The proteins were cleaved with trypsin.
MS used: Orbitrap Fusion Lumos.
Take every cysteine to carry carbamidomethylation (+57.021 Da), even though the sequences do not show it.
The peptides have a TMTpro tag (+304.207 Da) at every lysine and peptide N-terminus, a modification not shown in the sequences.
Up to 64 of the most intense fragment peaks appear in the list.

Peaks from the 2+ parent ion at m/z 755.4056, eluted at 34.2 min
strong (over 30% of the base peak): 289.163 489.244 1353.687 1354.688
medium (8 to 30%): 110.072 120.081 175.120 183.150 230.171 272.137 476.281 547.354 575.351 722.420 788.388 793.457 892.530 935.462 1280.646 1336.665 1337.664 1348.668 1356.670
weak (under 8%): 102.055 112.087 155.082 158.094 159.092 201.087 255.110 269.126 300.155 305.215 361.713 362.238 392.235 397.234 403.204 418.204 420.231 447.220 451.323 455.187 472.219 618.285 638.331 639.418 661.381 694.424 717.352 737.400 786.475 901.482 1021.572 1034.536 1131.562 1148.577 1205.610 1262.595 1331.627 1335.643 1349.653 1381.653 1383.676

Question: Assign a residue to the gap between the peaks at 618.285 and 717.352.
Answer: Spacing 99.067 -> valine (V), residue mass 99.068.

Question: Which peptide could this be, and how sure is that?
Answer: GNVFAVEAENR, probability 99%

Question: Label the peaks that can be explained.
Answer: 102.06 is immonium E; 112.09 is immonium R-17; 120.08 is immonium F; 158.09 is y1-17; 175.12 is y1; 201.09 is int EA; 272.14 is y2-17; 289.16 is y2; 300.16 is int AVE; 305.22 is cleaved tag; 362.24 is b1; 418.20 is y3; 472.22 is y4-17; 476.28 is b2; 489.24 is y4; 547.35 is a3; 575.35 is b3; 618.29 is y5; 694.42 is a4; 717.35 is y6; 722.42 is b4; 788.39 is y7; 793.46 is b5; 892.53 is b6; 935.46 is y8; 1021.57 is b7; 1034.54 is y9; 1148.58 is y10

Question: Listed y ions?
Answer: y1, y2, y3, y4, y5, y6, y7, y8, y9 and y10.

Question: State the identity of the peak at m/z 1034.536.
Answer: The signal at m/z 1034.536 is annotated y9: the last 9 residues (VFAVEAENR), charge 1+.